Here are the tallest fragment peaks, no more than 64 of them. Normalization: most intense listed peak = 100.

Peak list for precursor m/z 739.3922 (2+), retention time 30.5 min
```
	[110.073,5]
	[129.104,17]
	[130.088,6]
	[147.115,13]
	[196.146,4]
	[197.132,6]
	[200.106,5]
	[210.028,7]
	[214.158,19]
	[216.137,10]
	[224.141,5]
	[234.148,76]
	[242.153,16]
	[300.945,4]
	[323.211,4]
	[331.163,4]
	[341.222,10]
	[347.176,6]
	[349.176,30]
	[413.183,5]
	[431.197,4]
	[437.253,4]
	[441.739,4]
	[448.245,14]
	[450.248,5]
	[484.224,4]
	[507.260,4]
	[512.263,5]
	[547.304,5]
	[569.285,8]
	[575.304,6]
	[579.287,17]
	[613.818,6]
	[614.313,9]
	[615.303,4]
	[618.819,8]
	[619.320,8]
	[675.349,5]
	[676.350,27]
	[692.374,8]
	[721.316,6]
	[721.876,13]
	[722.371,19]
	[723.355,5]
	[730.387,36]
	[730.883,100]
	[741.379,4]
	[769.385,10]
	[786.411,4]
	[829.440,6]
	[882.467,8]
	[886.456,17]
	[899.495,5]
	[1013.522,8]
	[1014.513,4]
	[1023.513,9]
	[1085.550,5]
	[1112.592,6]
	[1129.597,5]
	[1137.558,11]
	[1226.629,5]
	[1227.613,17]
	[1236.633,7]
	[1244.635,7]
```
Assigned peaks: 147.115: y(1) +K | 234.148: y(2) +S | 349.176: y(3) +D | 448.245: y(4) +V | 579.287: y(5) +M | 692.374: y(6) +I | 829.440: y(7) +H | 886.456: y(8) +G | 1023.513: y(9) +H | 512.263: y(9)^2 | 1137.558: y(10) +N | 569.285: y(10)^2 | 1236.633: y(11) +V | 618.819: y(11)^2 | 242.153: b(2) +QL | 341.222: b(3) +V | 786.411: b(7) | 899.495: b(8) +I | 450.248: b(8)^2 | 1129.597: b(10) +MV | 1244.635: b(11) +D | 129.104: y(1)-18 | 130.088: y(1)-17 | 216.137: y(2)-18 | 331.163: y(3)-18 | 224.141: b(2)-18 | 323.211: b(3)-18 | 437.253: b(4)-18 | 575.304: b(5)-17 | 769.385: b(7)-17 | 882.467: b(8)-17 | 441.739: b(8)-17^2 | 507.260: b(9)-17^2 | 1226.629: b(11)-18 | 1227.613: b(11)-17 | 613.818: b(11)-18^2 | 614.313: b(11)-17^2 | 214.158: a(2) | 730.387: precursor-18^2 | 730.883: precursor-17^2 | 110.073: immonium H | 619.320: y(11)^2 M+1
Candidate peptides:
  QLVNHGHIMVDSK (confident, 99%)
Modified residues: none | Bond coverage: 11 of 12 | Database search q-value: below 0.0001 | Source protein: Small ribosomal subunit protein uS4 (rpsD, A0AB35G0T1) | Residues: 113-125 | Species: Leuconostoc gelidum | Residues the ladder does not order: Q1-L2

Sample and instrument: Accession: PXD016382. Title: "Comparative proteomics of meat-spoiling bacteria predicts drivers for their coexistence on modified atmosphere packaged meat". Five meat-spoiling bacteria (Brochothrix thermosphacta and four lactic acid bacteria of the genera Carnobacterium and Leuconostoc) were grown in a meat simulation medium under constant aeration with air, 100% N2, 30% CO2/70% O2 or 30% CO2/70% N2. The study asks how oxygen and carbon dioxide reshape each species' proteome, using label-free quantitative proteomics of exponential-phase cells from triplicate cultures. Experimental condition: material: bacterial cells; medium: meat simulation medium; time: exponential growth phase. The peptides result from digestion with trypsin. The spectra come from Q Exactive HF-X, and fragmentation was by HCD.